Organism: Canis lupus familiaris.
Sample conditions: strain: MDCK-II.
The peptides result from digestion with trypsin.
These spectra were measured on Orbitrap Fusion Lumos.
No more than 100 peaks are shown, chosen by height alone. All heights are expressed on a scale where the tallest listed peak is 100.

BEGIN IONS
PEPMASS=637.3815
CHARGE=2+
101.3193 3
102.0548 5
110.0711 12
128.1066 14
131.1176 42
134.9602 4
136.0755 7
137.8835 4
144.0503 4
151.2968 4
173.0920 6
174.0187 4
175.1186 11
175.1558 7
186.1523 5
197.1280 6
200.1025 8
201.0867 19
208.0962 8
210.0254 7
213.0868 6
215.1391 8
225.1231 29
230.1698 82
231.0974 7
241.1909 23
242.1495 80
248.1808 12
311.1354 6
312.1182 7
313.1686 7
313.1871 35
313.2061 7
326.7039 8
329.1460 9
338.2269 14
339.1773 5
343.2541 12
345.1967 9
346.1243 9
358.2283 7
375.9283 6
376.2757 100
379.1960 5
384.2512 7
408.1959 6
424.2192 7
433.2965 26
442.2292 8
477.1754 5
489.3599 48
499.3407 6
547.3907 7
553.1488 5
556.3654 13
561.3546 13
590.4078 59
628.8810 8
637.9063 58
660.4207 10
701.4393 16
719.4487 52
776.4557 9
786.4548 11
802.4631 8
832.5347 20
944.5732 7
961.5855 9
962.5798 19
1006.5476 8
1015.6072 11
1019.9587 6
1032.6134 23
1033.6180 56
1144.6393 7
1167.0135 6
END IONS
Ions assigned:
ion	m/z
y1+	376.28
y2+	489.36
y3+	590.41
y4+	719.45
y5+	832.53
y6+	961.59
y7+	1032.61
b2+	242.15
b3+	313.19
b4+	442.23
y4-H2O+	701.44
b2-NH3+	225.12
b4-H2O+	424.22
int. AE-CO	173.09
int. TL-H2O	197.13
int. QA	200.10
int. AE	201.09
int. ET-H2O	213.09
int. TL	215.14
int. ET	231.10
int. QAE-H2O	311.14
int. QAE	329.15
E immonium	102.05
cleaved tag	230.17
Interpretation: LQAEIETLK[TMT6plex], probability 0.99
Modified residues: a TMT 6/10/11-plex tag on K9
Calculated mass: 1272.7492 Da
Precursor mass error: -0.6 ppm
Explained intensity: 53%
Bond coverage: 7 of 8
Stretches of unproven order: L1-Q2